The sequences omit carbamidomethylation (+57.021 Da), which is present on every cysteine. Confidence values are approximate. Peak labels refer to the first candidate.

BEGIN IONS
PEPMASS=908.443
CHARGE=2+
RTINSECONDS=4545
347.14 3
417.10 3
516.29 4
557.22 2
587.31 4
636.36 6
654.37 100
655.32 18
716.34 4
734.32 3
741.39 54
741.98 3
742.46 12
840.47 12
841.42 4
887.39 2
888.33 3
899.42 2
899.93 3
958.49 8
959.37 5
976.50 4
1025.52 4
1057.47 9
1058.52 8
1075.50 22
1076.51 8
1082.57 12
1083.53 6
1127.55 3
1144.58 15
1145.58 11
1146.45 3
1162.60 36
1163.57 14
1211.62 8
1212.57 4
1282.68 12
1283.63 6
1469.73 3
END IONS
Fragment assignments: 347.14 -> y3 +DGR, 557.22 -> y5 +PL, 654.37 -> y6 +P, 741.39 -> y7 +S, 840.47 -> y8 +V, 1025.52 -> y10 +NA, 1082.57 -> y11 +G, 1211.62 -> y12 +E, 1282.68 -> y13 +A, 734.32 -> b7, 976.50 -> b10 +GNA, 1075.50 -> b11 +V, 1162.60 -> b12 +S, 1469.73 -> b15 +PPL, 636.36 -> y6-18, 417.10 -> b4-18, 516.29 -> b5-18, 587.31 -> b6-18, 716.34 -> b7-18, 887.39 -> b9-18, 888.33 -> b9-17, 958.49 -> b10-18, 1057.47 -> b11-18, 1144.58 -> b12-18, 899.42 -> prec-18^2, 655.32 -> y6 isotope, 841.42 -> y8 isotope, 1076.51 -> b11 isotope, 1083.53 -> y11 isotope, 1145.58 -> b12-18 isotope, 1163.57 -> b12 isotope, 1212.57 -> y12 isotope, 1283.63 -> y13 isotope
Ranking:
#1 EGTFVAEGNAVSPPLDGR | 99%
Mods: none | Chemical formula: C78H122N22O28 | Calculated mass: 1814.8799 Da | Cleavages seen: 9 of 17 | Observed mass: 1814.871 Da | Residues whose order the peaks leave open: E1-V5, N9-A10, P14-L15, D16-R18

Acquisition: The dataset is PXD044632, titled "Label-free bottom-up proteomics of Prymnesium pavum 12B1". Material from Prymnesium parvum was analysed. Experimental condition: strain: 12B1; material: lyophilized cell pellet; extract: tryptic peptides (urea/SDS lysate). Cleaved with trypsin. Note that the data were acquired on Orbitrap Fusion with CID fragmentation. Fragments were measured at unit resolution, so match them within 0.5 m/z.